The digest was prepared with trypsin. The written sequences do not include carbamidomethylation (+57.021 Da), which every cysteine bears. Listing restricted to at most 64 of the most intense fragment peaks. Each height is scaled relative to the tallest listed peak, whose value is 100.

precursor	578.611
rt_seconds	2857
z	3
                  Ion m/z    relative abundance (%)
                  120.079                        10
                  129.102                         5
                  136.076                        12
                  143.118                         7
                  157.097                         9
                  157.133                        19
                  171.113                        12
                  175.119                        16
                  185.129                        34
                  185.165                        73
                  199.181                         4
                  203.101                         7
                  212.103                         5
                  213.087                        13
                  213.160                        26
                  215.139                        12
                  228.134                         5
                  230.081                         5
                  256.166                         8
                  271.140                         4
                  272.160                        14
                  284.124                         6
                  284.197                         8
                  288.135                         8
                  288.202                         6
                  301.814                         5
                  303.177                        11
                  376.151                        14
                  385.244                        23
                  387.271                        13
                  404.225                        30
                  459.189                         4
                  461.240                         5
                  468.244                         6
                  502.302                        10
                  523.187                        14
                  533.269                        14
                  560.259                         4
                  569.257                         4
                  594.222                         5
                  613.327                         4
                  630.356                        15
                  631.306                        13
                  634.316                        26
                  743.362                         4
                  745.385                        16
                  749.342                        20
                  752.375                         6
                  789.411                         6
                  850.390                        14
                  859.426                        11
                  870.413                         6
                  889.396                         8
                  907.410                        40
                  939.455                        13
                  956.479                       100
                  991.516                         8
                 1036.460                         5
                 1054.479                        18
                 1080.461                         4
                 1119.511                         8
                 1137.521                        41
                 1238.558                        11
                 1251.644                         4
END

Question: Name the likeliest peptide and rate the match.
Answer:
* IAAPDYM[Oxidation]PNDQDVLR 99%

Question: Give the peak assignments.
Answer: y1 at 175.119, y2 at 288.202, y3 at 387.271, y4 at 502.302, y5 at 630.356, y6 at 745.385, y7 at 859.426, y8 at 956.479, b2 at 185.129, b3 at 256.166, b5 at 468.244, b6 at 631.306, y5-NH3 at 613.327, y8-NH3 at 939.455, a2 at 157.133, int. APD at 284.124, int. PDY at 376.151, int. PDYM[Oxidation] at 523.187, imm(Y) at 136.076